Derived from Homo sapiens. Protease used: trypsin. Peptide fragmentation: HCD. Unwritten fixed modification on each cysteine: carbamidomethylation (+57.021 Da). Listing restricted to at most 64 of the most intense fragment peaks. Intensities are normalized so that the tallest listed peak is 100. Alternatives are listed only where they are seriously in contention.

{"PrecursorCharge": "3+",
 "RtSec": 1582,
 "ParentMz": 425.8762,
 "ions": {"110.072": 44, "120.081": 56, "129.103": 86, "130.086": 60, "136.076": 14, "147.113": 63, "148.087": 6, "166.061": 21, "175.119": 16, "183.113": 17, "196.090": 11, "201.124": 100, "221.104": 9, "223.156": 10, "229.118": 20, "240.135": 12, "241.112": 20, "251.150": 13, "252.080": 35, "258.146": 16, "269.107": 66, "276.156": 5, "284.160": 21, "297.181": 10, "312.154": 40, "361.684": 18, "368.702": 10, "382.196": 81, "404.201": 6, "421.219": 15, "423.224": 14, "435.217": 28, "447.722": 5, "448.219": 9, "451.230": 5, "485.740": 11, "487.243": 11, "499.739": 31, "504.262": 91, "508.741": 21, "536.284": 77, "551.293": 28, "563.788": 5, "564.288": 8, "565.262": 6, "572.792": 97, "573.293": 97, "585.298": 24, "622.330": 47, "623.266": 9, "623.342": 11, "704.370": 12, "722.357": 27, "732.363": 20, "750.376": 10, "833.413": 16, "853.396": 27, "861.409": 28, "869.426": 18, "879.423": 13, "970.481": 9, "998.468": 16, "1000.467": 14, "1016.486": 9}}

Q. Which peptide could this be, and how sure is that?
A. MHLREGEFEK, 99%

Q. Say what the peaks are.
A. 147.113 y1 | 276.156 y2 | 423.224 y3 | 447.722 y7 2+ | 504.262 y8 2+ | 572.792 y9 2+ | 269.107 b2 | 382.196 b3 | 853.396 b7 | 1000.467 b8 | 565.262 b9 2+ | 129.103 y1-H2O | 130.086 y1-NH3 | 258.146 y2-H2O | 563.788 y9-H2O 2+ | 241.112 a2 | 110.072 H immonium | 120.081 F immonium | 573.293 y9 2+ iso1

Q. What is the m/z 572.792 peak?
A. m/z 572.792 = y9 2+; the last 9 residues (HLREGEFEK), charge 2+.

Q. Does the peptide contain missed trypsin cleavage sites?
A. Yes: after R4 (1 in all).

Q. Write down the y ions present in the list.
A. y1, y2, y3, y7, y8 and y9.

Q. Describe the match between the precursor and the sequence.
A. Taking 425.8765 as the calculated m/z, the error equals -0.8 ppm.